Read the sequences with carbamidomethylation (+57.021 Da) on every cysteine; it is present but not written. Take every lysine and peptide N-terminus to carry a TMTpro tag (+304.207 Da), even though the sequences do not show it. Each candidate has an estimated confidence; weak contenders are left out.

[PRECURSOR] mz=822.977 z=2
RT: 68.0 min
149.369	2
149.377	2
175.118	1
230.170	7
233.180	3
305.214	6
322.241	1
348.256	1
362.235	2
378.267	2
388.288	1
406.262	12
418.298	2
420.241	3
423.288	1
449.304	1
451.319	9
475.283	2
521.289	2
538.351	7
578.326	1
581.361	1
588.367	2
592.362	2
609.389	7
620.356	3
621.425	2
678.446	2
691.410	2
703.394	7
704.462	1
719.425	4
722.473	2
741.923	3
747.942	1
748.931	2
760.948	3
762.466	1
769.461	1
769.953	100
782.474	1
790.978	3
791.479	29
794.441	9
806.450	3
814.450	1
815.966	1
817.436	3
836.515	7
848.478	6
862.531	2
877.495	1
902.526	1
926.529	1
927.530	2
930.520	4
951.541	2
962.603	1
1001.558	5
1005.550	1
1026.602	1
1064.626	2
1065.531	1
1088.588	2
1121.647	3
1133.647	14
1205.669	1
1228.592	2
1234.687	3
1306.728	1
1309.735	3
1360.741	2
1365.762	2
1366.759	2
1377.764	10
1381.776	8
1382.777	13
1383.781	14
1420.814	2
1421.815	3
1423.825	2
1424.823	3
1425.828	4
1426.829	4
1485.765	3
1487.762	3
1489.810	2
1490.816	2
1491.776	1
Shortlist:
1. DTVVGTM(ox)GLK (90%)
Mods: oxidation on M7
Calculated monoisotopic mass: 1643.9413 Da
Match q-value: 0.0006
From protein: NAD-dependent protein deacylase sirtuin-6 (SIRT6, Q8N6T7)
Location: 151-160
Taxon: Homo sapiens
Order not fixed by the main ion series: G5-T6, G8-L9
What each peak is:
m/z 305.21: cleaved tag
m/z 420.24: b1
m/z 451.32: y1
m/z 521.29: b2
m/z 592.36: a3
m/z 620.36: b3
m/z 621.43: y3
m/z 704.46: y4-CH4SO
m/z 719.43: b4
m/z 790.98: precursor-CH4SO^2
m/z 862.53: y6-CH4SO
m/z 877.50: b6
m/z 926.53: y6
m/z 927.53: y6 M+1

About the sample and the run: The sample was taken from Homo sapiens. The sample: strain: GSC456; material: glioblastoma stem cells; health: glioblastoma; fraction: 04. The proteins were cleaved with trypsin. How were the spectra acquired? On Orbitrap Fusion Lumos, using HCD.